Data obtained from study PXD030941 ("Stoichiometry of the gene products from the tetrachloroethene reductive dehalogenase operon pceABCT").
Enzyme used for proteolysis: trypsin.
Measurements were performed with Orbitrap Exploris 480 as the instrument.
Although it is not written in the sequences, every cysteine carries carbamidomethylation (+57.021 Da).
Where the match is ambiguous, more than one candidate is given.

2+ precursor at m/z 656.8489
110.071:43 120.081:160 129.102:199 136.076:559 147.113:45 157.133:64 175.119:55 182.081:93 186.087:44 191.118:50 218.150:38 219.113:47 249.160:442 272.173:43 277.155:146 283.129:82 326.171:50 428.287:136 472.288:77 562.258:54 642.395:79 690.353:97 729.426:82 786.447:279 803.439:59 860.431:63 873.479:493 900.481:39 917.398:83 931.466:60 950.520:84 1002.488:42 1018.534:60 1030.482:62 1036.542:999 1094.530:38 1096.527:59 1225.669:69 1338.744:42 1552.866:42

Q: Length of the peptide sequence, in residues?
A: Residue count: 12.

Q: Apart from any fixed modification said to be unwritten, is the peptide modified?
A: Negative.

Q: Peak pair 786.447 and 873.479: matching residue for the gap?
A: Spacing 87.032 -> serine (S), residue mass 87.032.

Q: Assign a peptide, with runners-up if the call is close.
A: YIYSGSGISLPR (99%)

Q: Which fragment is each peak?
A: 175.119 [y1+], 272.173 [y2+], 472.288 [y4+], 642.395 [y6+], 729.426 [y7+], 786.447 [y8+], 873.479 [y9+], 1036.542 [y10+], 277.155 [b2+], 1018.534 [y10-H2O+], 249.160 [a2+], 136.076 [immonium Y]

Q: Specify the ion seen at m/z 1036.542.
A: The annotation at m/z 1036.542 is y10+, which stands for the last 10 residues (YSGSGISLPR), charge 1+.

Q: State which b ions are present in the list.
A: b2.